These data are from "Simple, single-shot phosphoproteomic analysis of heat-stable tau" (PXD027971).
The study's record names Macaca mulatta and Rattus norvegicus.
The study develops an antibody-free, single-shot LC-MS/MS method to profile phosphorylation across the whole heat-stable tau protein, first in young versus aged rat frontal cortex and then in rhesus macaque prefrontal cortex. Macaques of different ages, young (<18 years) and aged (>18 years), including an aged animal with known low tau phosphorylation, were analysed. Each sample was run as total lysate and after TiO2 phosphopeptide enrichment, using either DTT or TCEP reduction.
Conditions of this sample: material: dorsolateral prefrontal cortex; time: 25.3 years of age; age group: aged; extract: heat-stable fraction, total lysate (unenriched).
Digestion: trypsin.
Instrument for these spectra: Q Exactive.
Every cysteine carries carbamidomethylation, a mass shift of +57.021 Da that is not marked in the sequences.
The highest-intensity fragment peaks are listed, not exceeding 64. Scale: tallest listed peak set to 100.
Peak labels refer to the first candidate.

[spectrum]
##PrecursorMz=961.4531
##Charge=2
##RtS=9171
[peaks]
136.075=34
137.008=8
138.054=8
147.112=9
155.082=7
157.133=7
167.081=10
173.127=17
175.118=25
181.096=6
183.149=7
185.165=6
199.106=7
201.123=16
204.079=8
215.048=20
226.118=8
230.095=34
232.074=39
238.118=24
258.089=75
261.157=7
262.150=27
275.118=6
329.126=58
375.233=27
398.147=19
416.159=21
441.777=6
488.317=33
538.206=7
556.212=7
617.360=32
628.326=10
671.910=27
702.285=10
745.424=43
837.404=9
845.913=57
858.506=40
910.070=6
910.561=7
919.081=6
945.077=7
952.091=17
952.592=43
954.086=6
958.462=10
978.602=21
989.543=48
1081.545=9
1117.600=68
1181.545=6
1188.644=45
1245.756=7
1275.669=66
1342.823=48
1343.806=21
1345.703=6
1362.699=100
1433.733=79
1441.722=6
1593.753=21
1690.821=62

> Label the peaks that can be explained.
| m/z | ion |
|---|---|
| 173.127 | internal LS-CO |
| 175.118 | y1 |
| 201.123 | internal LS |
| 204.079 | a2 |
| 230.095 | internal CP-CO |
| 232.074 | b2 |
| 258.089 | internal CP |
| 262.150 | y2 |
| 329.126 | b3 |
| 375.233 | y3 |
| 416.159 | internal PCAS |
| 488.317 | y4 |
| 617.360 | y5 |
| 745.424 | y6 |
| 837.404 | y15-NH3++ |
| 845.913 | y15++ |
| 858.506 | y7 |
| 989.543 | y8 |
| 1117.600 | y9 |
| 1188.644 | y10 |
| 1275.669 | y11 |
| 1362.699 | y12 |
| 1433.733 | y13 |
| 1593.753 | y14 |
| 1690.821 | y15 |

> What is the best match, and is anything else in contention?
ACPCASSAQMLQELLSR
Certainty: 99%

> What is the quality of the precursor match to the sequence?
Theory gives m/z 961.4501; the error is then +3.2 ppm.